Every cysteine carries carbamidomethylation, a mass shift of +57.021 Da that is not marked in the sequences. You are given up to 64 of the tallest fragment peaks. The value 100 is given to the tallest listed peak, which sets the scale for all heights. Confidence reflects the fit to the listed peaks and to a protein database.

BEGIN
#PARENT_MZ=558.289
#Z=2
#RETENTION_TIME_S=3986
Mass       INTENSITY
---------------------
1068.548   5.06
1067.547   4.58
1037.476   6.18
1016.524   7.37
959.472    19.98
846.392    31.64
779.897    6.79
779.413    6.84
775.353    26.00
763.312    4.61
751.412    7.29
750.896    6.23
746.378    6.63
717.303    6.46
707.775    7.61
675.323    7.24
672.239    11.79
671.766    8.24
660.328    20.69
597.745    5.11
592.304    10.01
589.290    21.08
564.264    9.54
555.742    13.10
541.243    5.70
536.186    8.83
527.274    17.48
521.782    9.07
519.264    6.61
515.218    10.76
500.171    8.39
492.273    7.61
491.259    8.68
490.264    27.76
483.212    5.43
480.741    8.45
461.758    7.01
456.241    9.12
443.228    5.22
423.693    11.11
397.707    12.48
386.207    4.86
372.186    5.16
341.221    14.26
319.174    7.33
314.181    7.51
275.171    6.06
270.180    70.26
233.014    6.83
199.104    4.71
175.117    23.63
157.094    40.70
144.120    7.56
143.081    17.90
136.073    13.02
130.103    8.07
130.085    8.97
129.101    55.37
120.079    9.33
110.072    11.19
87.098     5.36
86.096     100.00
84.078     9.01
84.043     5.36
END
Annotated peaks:
mz,ion
175.117,y_1 +R
589.290,y_5
660.328,y_6 +A
775.353,y_7 +D
846.392,y_8 +A
423.693,y_8++
959.472,y_9 +I
157.094,b_1 +(carb)-I
270.180,b_2 +I
341.221,b_3 +A
456.241,b_4 +D
527.274,b_5 +A
372.186,y_3-NH3
129.101,a_1
143.081,internal AA
84.043,imm. E-H2O
86.096,imm. L/I
87.098,imm. L/I M+1
Suggested sequence: (carb)-IIADAAEVDR
Match confidence: probable, 90%
Alternative assignments: n/a
Mods: carbamylation on the N-terminus; Formula: C46H78N14O18; Backbone bonds with an ion: 6 of 9; From protein: Small ribosomal subunit protein uS13 (rps13P, I3R8A9); Residues: 51-60; Precursor neutral mass: 1114.563 Da

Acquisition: Organism of origin: Haloferax mediterranei ATCC 33500. Recorded for this sample: strain: R-4 (ATCC 33500); material: membrane fraction (detergent micelles); genotype: wild type; treatment: anaerobic with 50 mM nitrate (denitrifying); time: 6 days anaerobic incubation; medium: 20% salt water with 0.5% yeast extract; extract: Triton X-100 solubilised membrane proteins; method: reversed-phase peptide LC, positive ESI QTOF, Auto MS/MS. Digested with trypsin. Fragment ions were generated by CID.